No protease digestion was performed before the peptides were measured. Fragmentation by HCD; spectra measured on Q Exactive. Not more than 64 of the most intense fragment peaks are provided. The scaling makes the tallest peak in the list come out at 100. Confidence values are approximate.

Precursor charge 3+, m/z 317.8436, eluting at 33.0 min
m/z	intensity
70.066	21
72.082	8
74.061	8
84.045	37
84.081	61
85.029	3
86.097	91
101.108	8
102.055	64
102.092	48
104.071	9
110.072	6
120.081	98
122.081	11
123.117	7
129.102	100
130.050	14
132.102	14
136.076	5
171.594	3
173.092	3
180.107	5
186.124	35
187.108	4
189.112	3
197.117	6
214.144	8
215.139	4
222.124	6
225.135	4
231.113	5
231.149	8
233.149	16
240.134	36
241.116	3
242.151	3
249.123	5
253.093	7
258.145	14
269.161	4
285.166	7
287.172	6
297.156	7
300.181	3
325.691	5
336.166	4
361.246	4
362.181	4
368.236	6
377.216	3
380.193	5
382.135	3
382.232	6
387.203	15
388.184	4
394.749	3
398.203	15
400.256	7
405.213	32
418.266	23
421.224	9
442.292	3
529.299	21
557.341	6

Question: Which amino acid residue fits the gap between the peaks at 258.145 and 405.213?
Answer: Spacing 147.068 -> phenylalanine (F), residue mass 147.068.

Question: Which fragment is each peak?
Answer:
| m/z | ion |
|---|---|
| 132.102 | y1 +L |
| 233.149 | y2 +T |
| 361.246 | y3 +K |
| 418.266 | y4 +G |
| 258.145 | b2 +KE |
| 405.213 | b3 +F |
| 215.139 | y2-H2O |
| 400.256 | y4-H2O |
| 529.299 | y5-H2O |
| 240.134 | b2-H2O |
| 241.116 | b2-NH3 |
| 387.203 | b3-H2O |
| 388.184 | b3-NH3 |
| 101.108 | a1 |
| 377.216 | a3 |
| 269.161 | internal-GKT-H2O |
| 287.172 | internal-GKT |
| 74.061 | imm(T) |
| 84.045 | imm(E-H2O) |
| 84.081 | imm(K-NH3) |
| 86.097 | imm(L/I) |
| 102.055 | imm(E) |
| 120.081 | imm(F) |

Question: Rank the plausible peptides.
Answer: KEFEGKTL [99%]

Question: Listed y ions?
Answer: y1, y2, y3 and y4.

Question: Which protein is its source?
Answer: Putative heat shock protein HSP 90-alpha A4 (HSP90AA4P, Q58FG1), residues 242 to 249; number of other genes with the same peptide: 1.

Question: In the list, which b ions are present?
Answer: b2 and b3.